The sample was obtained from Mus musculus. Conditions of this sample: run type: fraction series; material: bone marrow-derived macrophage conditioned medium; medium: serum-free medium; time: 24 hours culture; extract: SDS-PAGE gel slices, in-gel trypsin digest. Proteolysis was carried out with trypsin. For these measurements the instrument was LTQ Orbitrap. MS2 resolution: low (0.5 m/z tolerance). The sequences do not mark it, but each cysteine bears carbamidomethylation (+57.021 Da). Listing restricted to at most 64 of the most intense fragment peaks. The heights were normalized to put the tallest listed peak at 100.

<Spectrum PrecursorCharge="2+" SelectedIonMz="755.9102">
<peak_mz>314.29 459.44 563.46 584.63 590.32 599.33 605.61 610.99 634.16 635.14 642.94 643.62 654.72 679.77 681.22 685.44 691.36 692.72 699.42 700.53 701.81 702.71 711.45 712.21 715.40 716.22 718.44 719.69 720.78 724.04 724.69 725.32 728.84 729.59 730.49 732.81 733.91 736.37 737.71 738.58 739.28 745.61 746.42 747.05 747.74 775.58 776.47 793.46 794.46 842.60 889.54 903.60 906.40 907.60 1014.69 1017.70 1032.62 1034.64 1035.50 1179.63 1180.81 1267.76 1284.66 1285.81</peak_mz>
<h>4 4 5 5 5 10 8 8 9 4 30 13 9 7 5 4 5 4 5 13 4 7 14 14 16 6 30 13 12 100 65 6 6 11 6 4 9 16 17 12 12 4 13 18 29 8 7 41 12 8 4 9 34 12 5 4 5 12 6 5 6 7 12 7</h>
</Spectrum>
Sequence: ILSYKIGKEM[Oxidation]QNA
Certainty: 0.99
Modified residues: oxidation on M10 | Explained intensity: 38% | Backbone bonds with an ion: 10 of 12 | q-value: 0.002 | Residues whose order the peaks leave open: M10-N12
What each peak is:
- 793.46: y7
- 906.40: y8
- 718.44: b6
- 642.94: y11 2+
- 747.05: precursor-H2O 2+
- 736.37: y6
- 711.45: b12 2+
- 700.53: b6-H2O
- 794.46: y7 M+1
- 907.60: y8 M+1
- 1284.66: y11
- 1034.64: y9
- 599.33: y10 2+
- 903.60: b8
- 775.58: b7
- 1285.81: y11 M+1
- 1035.50: y9 M+1
- 1032.62: b9
- 699.42: y12 2+
- 1014.69: b9-H2O
- 314.29: b3
- 459.44: b4-H2O